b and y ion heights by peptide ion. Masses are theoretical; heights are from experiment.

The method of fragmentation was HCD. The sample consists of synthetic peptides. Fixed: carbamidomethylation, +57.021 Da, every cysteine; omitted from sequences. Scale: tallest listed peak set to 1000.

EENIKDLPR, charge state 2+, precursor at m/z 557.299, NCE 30
175.119=83 y1; 259.092=167 b2;
272.172=222 y2; 314.692=56 y5++;
371.235=56 y6++; 373.135=361 b3;
385.256=639 y3; 428.256=444 y7++;
486.219=56 b4; 492.777=222 y8++;
500.283=611 y4; 628.378=1000 y5;
729.341=167 b6; 741.462=250 y6;
855.505=250 y7

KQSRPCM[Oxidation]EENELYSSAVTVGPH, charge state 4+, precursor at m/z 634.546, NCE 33
156.077=1000 y1; 253.130=280 y2;
255.637=10 y5++; 305.171=20 y6++;
310.151=530 y3; 409.219=220 y4;
469.199=70 b11+++; 500.294=20 b4;
510.267=360 y5; 517.231=50 b8++;
581.753=90 b9++; 590.259=20 b14+++;
609.336=210 y6; 638.774=250 b10++;
680.373=100 y7; 703.295=710 b11++;
759.837=400 b12++; 760.340=310 y20+++;
767.405=110 y8; 841.369=60 b13++;
854.437=130 y9; 963.920=20 b16++;
1017.500=50 y10

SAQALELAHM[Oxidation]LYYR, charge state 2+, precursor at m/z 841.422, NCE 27
159.076=150 b2; 175.119=250 y1;
287.135=590 b3; 338.182=210 y2;
358.172=1000 b4; 471.256=280 b5;
501.246=240 y3; 541.776=70 y8++;
600.299=440 b6; 606.298=60 y9++;
614.330=260 y4; 662.840=230 y10++;
698.358=360 y11++; 713.383=240 b7;
754.366=210 b13++; 761.365=340 y5;
762.387=370 y12++; 784.420=190 b8;
797.906=60 y13++; 898.424=720 y6;
921.479=200 b9; 969.461=770 y7;
1068.514=90 b10; 1082.545=660 y8;
1181.598=100 b11; 1211.588=670 y9;
1324.672=410 y10; 1344.662=80 b12;
1395.709=220 y11; 1507.725=60 b13

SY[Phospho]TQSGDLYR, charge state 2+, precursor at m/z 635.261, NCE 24
175.119=120 y1; 331.069=960 b2;
338.182=150 y2; 432.117=350 b3;
451.266=130 y3; 470.230=60 y8++;
560.175=220 b4; 566.293=80 y4;
591.745=40 y9++; 623.315=450 y5;
647.207=110 b5; 710.347=800 y6;
819.256=40 b7; 838.405=400 y7;
932.340=40 b8; 939.453=1000 y8;
1095.403=40 b9

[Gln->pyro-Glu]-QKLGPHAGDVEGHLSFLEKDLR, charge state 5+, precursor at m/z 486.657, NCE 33
175.119=110 y1; 240.134=370 b2;
266.166=120 y4++; 288.203=1000 y2;
322.679=190 b6++; 353.218=170 b3;
358.198=40 b7++; 387.229=40 y6++;
403.230=410 y3; 410.240=110 b4;
419.903=110 y10+++; 437.214=100 b13+++;
438.910=160 y11+++; 444.222=170 b9++;
460.764=70 y7++; 474.909=60 b14+++;
481.925=40 y12+++; 493.756=40 b10++;
503.920=160 b15+++; 514.947=70 y13+++;
531.325=310 y4; 553.290=30 y14+++;
558.278=30 b11++; 560.822=180 y9++;
572.297=70 y15+++; 586.788=50 b12++;
595.976=50 y16+++; 629.351=60 y10++;
641.662=60 y17+++; 644.352=40 b6;
655.318=100 b13++; 657.862=160 y11++;
660.367=290 y5; 711.860=50 b14++;
715.389=40 b7; 722.383=100 y12++;
755.376=110 b15++; 772.410=40 b8;
773.452=130 y6; 828.910=50 b16++;
829.431=90 y14++; 857.942=40 y15++;
887.437=70 b9; 920.520=60 y7;
986.505=40 b10; 1007.552=100 y8;
1120.636=50 y9

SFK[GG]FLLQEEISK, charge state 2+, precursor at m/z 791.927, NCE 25
147.113=60 y1; 234.145=230 y2;
235.108=40 b2; 347.229=80 y3;
476.271=70 y4; 477.246=690 b3;
605.314=180 y5; 624.314=270 b4;
674.877=960 y10++; 733.373=340 y6;
737.398=230 b5; 748.411=80 y11++;
846.457=520 y7; 850.482=200 b6;
959.541=450 y8; 978.541=60 b7;
1106.609=1000 y9; 1236.626=80 b9;
1348.747=120 y10; 1349.710=150 b10;
1436.742=40 b11

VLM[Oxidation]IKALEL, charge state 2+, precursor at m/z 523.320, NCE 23
132.102=386 y1; 213.160=455 b2;
261.145=114 y2; 360.195=227 b3;
417.244=205 y7++; 457.773=318 b8++;
473.279=68 b4; 473.786=386 y8++;
573.361=182 y5; 672.411=45 b6;
686.445=364 y6; 785.495=364 b7;
833.480=1000 y7; 914.538=614 b8;
946.564=91 y8

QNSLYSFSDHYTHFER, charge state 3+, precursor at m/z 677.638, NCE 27
175.119=85 y1; 243.109=110 b2;
304.162=24 y2; 330.141=49 b3;
451.230=61 y3; 495.233=171 y7++;
552.747=49 y8++; 588.289=110 y4;
590.257=12 b10++; 596.263=159 y9++;
669.797=268 y10++; 689.337=183 y5;
713.313=1000 y11++; 794.844=1000 y12++;
851.386=159 y13++; 852.400=207 y6;
894.902=329 y14++; 951.924=85 y15++;
989.459=61 y7; 1104.486=24 y8;
1191.518=37 y9

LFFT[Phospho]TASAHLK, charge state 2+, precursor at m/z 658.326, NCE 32
147.113=480 y1; 260.197=400 y2;
261.160=1000 b2; 408.228=130 b3;
468.293=220 y4; 555.325=370 y5;
601.784=150 y10++; 626.362=810 y6;
727.410=570 y7; 1055.492=310 y9